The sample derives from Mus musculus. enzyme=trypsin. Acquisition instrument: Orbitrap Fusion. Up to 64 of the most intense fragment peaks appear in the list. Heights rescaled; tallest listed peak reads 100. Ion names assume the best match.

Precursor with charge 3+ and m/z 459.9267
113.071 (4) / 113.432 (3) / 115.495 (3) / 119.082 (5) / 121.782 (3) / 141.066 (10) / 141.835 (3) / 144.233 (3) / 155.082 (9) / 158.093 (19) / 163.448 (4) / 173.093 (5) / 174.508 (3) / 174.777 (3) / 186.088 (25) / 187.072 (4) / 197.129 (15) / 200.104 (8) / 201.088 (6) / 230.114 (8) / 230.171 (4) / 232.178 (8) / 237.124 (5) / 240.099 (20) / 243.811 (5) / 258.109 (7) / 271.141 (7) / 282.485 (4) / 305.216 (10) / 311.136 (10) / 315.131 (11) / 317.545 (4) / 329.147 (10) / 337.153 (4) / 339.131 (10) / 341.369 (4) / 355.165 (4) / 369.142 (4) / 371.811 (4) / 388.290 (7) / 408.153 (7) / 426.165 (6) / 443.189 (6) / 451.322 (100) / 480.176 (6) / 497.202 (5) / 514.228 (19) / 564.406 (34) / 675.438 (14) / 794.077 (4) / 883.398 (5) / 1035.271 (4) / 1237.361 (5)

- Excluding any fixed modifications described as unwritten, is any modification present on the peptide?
  Yes, a TMTpro tag on K10.

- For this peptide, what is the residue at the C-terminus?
  Lysine, written K.

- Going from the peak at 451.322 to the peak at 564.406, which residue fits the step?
  The residue mass of leucine or isoleucine (L/I) is 113.084, which matches the gap of 113.084.

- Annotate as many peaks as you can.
  451.32 y1 +K(+304.21)
564.41 y2 +L
186.09 b2 +NA
315.13 b3 +E
443.19 b4 +Q
514.23 b5 +A
675.44 y3-NH3
426.17 b4-NH3
497.20 b5-NH3
158.09 a2
155.08 int AT-H2O
173.09 int AT
200.10 int QA
201.09 int AE
230.11 int TQ
240.10 int EQ-H2O
258.11 int EQ
271.14 int QAA
311.14 int AEQ-H2O
329.15 int AEQ
305.22 intact tag

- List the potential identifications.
  NAEQAATQLK(+304.21) (confident)

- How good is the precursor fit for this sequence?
  A theoretical m/z of 459.9268 puts the error at -0.1 ppm.

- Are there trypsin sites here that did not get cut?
  No.